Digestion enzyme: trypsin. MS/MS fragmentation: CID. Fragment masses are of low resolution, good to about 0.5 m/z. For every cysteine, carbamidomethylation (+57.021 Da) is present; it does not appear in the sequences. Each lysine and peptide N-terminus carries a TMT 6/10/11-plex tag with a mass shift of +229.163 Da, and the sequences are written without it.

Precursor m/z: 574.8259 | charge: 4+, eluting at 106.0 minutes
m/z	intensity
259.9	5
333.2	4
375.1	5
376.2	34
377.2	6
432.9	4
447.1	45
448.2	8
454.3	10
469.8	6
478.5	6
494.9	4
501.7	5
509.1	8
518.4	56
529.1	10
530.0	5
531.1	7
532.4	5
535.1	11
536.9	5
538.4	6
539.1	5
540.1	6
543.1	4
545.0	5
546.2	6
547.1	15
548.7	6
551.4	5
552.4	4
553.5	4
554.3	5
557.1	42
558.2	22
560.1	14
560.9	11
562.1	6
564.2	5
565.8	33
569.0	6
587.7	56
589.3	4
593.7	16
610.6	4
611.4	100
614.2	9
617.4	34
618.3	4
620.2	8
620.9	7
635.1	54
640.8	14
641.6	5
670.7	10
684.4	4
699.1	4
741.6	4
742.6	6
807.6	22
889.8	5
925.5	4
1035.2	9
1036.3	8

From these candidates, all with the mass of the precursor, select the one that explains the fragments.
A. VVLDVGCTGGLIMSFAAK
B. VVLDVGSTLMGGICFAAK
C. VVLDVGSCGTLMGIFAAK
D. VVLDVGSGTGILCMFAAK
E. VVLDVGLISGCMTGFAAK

VVLDVGSGTGILCMFAAK, labeled D. Match counts for b and y ions: 7 for A, 8 for B, 8 for C, 11 for D and 8 for E.

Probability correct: 99%
Interpreted peaks: 518.4: y3 | 447.1: y2 | 376.2: y1 | 807.6: b14-18^2+ | 535.1: y7^2+ | 670.7: y10^2+ or b12^2+ | 529.1: b9^2+ | 614.2: b11^2+ | 620.2: y9^2+ | 448.2: y2 isotope | 377.2: y1 isotope | 925.5: b16^2+